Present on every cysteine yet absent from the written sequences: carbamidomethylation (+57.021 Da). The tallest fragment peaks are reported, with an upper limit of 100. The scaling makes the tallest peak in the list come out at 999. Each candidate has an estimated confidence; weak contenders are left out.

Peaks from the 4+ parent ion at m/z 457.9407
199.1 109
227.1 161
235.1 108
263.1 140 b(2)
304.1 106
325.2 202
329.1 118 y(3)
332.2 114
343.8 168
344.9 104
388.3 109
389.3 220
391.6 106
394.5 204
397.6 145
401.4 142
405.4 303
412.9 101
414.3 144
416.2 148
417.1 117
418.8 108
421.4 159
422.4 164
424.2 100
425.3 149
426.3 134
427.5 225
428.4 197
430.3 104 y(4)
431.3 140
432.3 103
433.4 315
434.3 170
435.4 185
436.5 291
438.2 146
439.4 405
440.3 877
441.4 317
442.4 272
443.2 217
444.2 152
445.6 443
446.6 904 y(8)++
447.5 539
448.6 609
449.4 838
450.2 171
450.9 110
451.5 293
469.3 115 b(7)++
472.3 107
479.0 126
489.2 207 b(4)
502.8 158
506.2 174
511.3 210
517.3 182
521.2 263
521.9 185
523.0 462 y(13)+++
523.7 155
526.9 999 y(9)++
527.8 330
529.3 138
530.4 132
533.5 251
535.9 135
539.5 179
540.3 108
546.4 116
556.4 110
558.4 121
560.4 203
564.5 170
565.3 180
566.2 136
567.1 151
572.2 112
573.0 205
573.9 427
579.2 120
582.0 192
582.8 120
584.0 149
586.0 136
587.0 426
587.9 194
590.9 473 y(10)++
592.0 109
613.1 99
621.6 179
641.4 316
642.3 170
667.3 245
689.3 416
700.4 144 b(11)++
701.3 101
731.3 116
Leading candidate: MMPECQCPPHMTGPR [95%]
Elemental formula: C73H117N23O22S5
Intensity explained: 17%
Cleavages seen: 7 of 14
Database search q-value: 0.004
From protein: Prolow-density lipoprotein receptor-related protein 1 (Lrp1, Q91ZX7)
Location: 4394-4408
Precursor neutral mass: 1827.734 Da
Residues whose order the peaks leave open: P3-E4, P8-M11, G13-R15

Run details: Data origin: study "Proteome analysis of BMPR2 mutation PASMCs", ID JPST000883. The analysed material came from Mus musculus. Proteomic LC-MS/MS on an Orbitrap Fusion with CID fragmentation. The peptides come from proteins digested with trypsin. Data were collected on Orbitrap Fusion ETD. MS2 resolution: low (0.5 m/z tolerance).